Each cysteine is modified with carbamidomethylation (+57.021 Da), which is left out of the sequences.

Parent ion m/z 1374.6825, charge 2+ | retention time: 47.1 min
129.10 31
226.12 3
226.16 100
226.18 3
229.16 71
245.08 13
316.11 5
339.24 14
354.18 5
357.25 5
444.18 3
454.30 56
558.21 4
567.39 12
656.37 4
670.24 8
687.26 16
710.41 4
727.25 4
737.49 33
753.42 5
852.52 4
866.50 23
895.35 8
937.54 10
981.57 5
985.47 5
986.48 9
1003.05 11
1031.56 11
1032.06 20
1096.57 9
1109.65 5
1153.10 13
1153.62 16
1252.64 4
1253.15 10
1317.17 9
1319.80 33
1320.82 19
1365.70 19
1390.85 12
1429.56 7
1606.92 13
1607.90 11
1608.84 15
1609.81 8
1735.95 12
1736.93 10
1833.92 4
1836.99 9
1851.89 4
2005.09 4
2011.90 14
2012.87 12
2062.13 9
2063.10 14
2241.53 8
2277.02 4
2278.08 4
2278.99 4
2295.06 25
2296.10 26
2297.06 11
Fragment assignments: 226.16: internal PK; 229.16: y2; 454.30: y4; 737.49: y7; 1319.80: y12; 2295.06: b22; 1032.06: y20++ isotope; 1365.70: prec-H2O++; 687.26: b6; 2011.90: b19; 339.24: y3-H2O; 1606.92: y15; 245.08: b2; 1153.10: y22++; 1390.85: y13; 567.39: y5; 1735.95: y16; 1031.56: y20++; 1003.05: y19++; 1253.15: y24++ isotope; 1317.17: y25++; 2062.13: y20; 1836.99: y17; 670.24: b6-NH3; 895.35: b9-NH3; 1429.56: b14; 357.25: y3; 981.57: y9; 1109.65: y10; 316.11: b3; 1252.64: y24++; 2005.09: y19; 727.25: b7-NH3; 558.21: b5; 852.52: y8; 2277.02: b22-H2O; 226.12: internal GPA; 444.18: b4
Peptide: DEAQNEGPATESEAPLKEDGLLPKPL
Confidence: 0.99
Modifications: none
Elemental formula: C118H190N30O45
Theoretical neutral mass: 2747.3501 Da
Mass error: +0.1 ppm
Matched intensity: 69%
Source protein: Cell cycle and apoptosis regulator protein 2 (CCAR2, Q8N163)
Precursor neutral mass: 2747.350 Da

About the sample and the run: The sample material stems from Homo sapiens. Fragmentation technique: HCD.